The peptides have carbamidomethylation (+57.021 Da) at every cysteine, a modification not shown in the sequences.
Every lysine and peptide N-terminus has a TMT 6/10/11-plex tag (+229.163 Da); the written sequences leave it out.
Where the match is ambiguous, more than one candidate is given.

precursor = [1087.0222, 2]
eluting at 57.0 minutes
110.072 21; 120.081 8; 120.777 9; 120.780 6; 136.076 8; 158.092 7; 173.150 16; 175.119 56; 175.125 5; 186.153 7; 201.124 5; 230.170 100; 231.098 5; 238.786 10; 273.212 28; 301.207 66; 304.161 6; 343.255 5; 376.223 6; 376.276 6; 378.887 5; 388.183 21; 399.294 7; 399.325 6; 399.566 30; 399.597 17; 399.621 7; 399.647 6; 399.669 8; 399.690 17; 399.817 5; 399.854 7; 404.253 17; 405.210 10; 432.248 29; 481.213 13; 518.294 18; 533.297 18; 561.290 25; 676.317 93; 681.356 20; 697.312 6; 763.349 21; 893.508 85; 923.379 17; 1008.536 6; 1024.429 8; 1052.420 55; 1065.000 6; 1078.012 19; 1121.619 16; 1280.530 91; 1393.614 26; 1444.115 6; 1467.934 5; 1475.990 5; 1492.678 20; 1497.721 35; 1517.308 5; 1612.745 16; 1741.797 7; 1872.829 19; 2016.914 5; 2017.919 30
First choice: AMEDSCELDLVYITER (very strong)
Modified residues: only the fixed ones; Molecular formula: C89[13C]4H150N21[15N]O33S2; Theoretical neutral mass: 2172.0282 Da; Precursor error: +0.8 ppm; Explained intensity: 77%; Bond coverage: 15 of 15; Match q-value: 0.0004; Neutral mass: 2172.030 Da; Order not shown by the fragments: none
Peak annotations:
| m/z | ion |
|---|---|
| 136.076 | Y immonium |
| 158.092 | y1-NH3 |
| 175.119 | y1 |
| 230.170 | intact tag |
| 231.098 | int(TE) |
| 273.212 | a1 |
| 301.207 | b1 |
| 304.161 | y2 |
| 376.223 | int(LVY) |
| 388.183 | y3-NH3 |
| 404.253 | a2 |
| 405.210 | y3 |
| 432.248 | b2 |
| 518.294 | y4 |
| 533.297 | a3 |
| 561.290 | b3 |
| 676.317 | b4 |
| 681.356 | y5 |
| 763.349 | b5 |
| 893.508 | y7 |
| 923.379 | b6 |
| 1008.536 | y8 |
| 1024.429 | a7 |
| 1052.420 | b7 |
| 1078.012 | precursor-H2O(2+) |
| 1121.619 | y9 |
| 1280.530 | b9 |
| 1393.614 | b10 |
| 1492.678 | b11 |
| 1497.721 | y12 |
| 1612.745 | y13 |
| 1741.797 | y14 |
| 1872.829 | y15 |

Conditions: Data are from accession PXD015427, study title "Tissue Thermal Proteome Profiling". The sample is from Rattus norvegicus. Enzyme: trypsin. The peptide ions were fragmented by HCD; the mass spectrometer was Q Exactive.